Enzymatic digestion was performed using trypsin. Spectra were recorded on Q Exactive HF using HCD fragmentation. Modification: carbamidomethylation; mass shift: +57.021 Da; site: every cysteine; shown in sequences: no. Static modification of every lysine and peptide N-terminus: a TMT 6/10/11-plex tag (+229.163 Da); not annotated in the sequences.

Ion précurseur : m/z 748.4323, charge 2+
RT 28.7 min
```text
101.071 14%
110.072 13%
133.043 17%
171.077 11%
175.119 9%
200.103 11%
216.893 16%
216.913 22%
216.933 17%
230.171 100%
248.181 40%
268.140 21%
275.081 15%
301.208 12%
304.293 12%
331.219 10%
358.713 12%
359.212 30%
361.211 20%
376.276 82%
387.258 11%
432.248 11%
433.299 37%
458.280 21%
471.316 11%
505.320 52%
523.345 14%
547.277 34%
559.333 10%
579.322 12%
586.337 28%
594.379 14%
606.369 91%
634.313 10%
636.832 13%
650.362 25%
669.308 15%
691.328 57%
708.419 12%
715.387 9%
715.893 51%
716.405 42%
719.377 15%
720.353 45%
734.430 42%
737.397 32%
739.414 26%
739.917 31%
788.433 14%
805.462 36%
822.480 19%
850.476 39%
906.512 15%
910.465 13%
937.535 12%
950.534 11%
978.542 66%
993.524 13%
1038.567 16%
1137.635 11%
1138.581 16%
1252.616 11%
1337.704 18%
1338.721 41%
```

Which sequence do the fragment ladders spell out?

The precursor at m/z 748.4323 with charge 2+ has a neutral mass of 1494.850 Da.

y-ion ladder, read starting at the C-terminus, from H2O plus a proton (19.018):
y1 376.276: +357.258 = K(+229.16)
y2 523.345: +147.069 = F
y3 594.379: +71.034 = A
y4 708.419: +114.040 = N
y6 937.535: +229.116 = a mass that would fit Q + T
y7 1038.567: +101.032 = T
y8 1137.635: +99.068 = V
Mass difference, last y ion to MH+: 358.22 = E with the terminal +229.16

b ions in order from the N-terminus, measured from a proton (1.007):
b1 359.212: +358.205 = E with the terminal +229.16
b2 458.280: +99.068 = V
b3 559.333: +101.053 = T
b5 788.433: +229.100 = a mass that would fit Q + T

These steps get as far as EVT[229.100]NAFK, leaving the gaps open.

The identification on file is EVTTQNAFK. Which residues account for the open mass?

Gap 229.100 -> TQ (229.106)
The whole peptide comes to 1494.845 Da, against 1494.850 measured.

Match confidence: 99%
Assigned peaks: 101.071 (Q immonium); 230.171 (intact tag); 331.219 (a1); 359.212 (b1); 376.276 (y1); 458.280 (b2); 523.345 (y2); 559.333 (b3); 594.379 (y3); 708.419 (y4); 739.414 (parent-18^2); 739.917 (parent-17^2); 788.433 (b5); 937.535 (y6); 1038.567 (y7); 1137.635 (y8)